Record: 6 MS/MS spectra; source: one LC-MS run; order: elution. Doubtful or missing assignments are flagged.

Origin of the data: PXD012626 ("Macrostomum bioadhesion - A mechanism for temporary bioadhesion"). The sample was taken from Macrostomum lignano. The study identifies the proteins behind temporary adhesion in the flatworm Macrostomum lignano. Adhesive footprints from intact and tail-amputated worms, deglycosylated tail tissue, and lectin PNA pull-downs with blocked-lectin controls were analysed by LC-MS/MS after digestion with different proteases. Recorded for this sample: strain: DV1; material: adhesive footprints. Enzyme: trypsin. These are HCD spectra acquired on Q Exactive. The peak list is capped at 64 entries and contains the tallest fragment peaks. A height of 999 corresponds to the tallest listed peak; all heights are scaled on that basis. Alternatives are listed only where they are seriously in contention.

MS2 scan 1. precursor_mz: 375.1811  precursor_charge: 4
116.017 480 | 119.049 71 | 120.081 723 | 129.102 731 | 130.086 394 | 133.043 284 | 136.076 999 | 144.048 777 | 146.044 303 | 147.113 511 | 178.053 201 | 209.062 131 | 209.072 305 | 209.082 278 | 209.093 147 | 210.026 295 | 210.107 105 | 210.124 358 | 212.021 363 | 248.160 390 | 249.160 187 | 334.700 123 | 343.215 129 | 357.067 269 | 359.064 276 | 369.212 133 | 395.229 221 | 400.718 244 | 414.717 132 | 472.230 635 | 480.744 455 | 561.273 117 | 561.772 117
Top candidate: AQRRVGC[Carbamidomethyl]DC[Carbamidomethyl]FTK, almost certain
Modifications: carbamidomethylation on C7 and carbamidomethylation on C9
Molecular formula: C60H100N22O19S2
Calculated monoisotopic mass: 1496.6977 Da
Precursor neutral mass: 1496.695 Da
Assigned peaks: immonium F (120.081), y1-H2O (129.102), y1-NH3 (130.086), immonium C(cam) (133.043), y1 (147.113), y2 (248.160), b6^2 (334.700), y3 (395.229), b7^2 (414.717), b8^2 (472.230)

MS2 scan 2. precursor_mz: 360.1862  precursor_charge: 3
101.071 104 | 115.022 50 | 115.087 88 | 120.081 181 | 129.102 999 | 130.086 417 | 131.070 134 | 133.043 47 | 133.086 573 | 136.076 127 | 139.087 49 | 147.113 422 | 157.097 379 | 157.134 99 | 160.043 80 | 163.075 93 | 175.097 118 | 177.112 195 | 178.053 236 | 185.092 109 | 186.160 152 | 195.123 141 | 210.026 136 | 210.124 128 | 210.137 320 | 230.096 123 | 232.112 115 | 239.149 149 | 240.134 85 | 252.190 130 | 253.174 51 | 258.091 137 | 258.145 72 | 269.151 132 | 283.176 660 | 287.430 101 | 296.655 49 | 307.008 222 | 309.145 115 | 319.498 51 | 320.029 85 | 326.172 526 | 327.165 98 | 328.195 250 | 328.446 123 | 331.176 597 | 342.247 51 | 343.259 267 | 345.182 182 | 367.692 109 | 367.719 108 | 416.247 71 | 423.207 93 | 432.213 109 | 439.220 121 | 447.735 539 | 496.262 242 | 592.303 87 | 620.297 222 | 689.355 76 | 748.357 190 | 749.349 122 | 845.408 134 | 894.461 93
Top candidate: SPC[Carbamidomethyl]VRGFQK, highly likely
Modifications: carbamidomethylation on C3
Molecular formula: C46H75N15O13S
Calculated monoisotopic mass: 1077.5389 Da
Precursor neutral mass: 1077.537 Da
Assigned peaks: immonium Q (101.071), immonium F (120.081), y1-H2O (129.102), y1-NH3 (130.086), immonium C(cam) (133.043), y1 (147.113), a2 (157.097), b2 (185.092), y4^2 (240.134), y2-NH3 (258.145), y8^3 (331.176), y6^2 (367.719), y7-NH3^2 (439.220), y7^2 (447.735), y8^2 (496.262), y7 (894.461)

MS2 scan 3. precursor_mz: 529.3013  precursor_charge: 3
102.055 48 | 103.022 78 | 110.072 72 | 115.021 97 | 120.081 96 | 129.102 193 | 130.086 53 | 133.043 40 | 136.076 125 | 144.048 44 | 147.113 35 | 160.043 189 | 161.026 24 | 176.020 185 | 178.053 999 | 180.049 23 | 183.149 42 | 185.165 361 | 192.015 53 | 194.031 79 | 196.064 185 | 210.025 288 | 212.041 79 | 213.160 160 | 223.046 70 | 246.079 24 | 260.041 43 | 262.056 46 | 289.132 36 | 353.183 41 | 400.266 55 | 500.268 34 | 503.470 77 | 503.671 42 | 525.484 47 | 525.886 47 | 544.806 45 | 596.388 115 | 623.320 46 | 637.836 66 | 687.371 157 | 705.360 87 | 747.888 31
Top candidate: VLVGEGFC[Carbamidomethyl]KPVPRK, highly likely
Modifications: carbamidomethylation on C8
Molecular formula: C72H120N20O18S
Calculated monoisotopic mass: 1584.8810 Da
Precursor neutral mass: 1584.882 Da
Assigned peaks: immonium E (102.055), immonium F (120.081), y1-H2O (129.102), y1-NH3 (130.086), immonium C(cam) (133.043), y1 (147.113), a2 (185.165), b2 (213.160), y3 (400.266), y9^2 (544.806), y5 (596.388), y11^2 (637.836), y12^2 (687.371)

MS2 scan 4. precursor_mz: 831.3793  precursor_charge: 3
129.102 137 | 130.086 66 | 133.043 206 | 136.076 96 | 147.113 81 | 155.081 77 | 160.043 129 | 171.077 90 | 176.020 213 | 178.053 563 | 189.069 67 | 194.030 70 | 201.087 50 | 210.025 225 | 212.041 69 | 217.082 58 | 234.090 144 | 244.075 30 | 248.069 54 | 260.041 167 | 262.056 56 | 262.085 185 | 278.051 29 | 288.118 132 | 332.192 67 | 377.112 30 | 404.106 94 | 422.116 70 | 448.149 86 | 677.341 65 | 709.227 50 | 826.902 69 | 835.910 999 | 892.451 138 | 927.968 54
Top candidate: C[Carbamidomethyl]TC[Carbamidomethyl]SEALPGYGSSEVRSATFGGAK, highly likely
Modifications: carbamidomethylation on C1 and carbamidomethylation on C3
Molecular formula: C103H162N30O38S2
Calculated monoisotopic mass: 2491.1108 Da
Precursor neutral mass: 2491.116 Da
Assigned peaks: y1-H2O (129.102), y1-NH3 (130.086), a1 (133.043), immonium Y (136.076), y1 (147.113), int. PG (155.081), int. EA (201.087), int. SE (217.082), a2 (234.090), b2-H2O (244.075), int. C[Carbamidomethyl]S (248.069), b2 (262.085), int. SEA (288.118), y4 (332.192), int. C[Carbamidomethyl]SE (377.112), b3-H2O (404.106), b3 (422.116), int. C[Carbamidomethyl]SEA (448.149), y14^2 (677.341), b6 (709.227), y17-H2O^2 (826.902), y17^2 (835.910), y18^2 (892.451), y19^2 (927.968)

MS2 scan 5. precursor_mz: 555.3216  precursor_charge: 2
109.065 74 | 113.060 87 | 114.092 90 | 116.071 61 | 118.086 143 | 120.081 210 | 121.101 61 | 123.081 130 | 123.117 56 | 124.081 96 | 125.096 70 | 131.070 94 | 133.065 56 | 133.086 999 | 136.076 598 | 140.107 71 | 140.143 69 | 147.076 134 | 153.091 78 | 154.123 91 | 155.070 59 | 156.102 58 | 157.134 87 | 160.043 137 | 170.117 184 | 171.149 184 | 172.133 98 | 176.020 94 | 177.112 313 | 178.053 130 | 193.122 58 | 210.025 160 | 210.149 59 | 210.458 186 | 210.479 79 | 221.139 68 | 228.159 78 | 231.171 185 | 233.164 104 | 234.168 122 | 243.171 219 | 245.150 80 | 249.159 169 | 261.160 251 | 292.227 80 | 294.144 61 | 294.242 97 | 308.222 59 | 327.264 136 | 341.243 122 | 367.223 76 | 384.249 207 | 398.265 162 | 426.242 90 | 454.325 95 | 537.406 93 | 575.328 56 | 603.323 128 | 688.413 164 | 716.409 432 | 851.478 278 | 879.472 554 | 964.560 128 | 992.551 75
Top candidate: ADRFLIYLV, more likely than not
Precursor neutral mass: 1108.629 Da
Assigned peaks: y1 (118.086), immonium F (120.081), immonium Y (136.076), y2 (231.171), a5 (575.328), b5 (603.323), a6 (688.413), b6 (716.409), a7 (851.478), b7 (879.472), a8 (964.560), b8 (992.551)

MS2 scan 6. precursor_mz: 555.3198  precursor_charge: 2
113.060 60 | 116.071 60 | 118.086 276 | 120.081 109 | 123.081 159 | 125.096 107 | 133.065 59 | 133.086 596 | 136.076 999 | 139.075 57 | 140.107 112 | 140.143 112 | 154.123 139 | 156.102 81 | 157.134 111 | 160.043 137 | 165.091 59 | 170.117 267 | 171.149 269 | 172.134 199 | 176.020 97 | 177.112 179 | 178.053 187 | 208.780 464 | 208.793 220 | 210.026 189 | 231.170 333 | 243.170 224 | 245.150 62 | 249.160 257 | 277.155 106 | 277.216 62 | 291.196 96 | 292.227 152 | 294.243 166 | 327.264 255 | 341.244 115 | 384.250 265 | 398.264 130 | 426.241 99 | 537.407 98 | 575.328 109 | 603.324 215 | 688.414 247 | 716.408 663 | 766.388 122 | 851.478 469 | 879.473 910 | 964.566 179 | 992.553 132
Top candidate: ADRFLIYLV, more likely than not
Precursor neutral mass: 1108.625 Da
Assigned peaks: y1 (118.086), immonium F (120.081), immonium Y (136.076), y2 (231.170), a5 (575.328), b5 (603.324), a6 (688.414), b6 (716.408), a7 (851.478), b7 (879.473), a8 (964.566), b8 (992.553)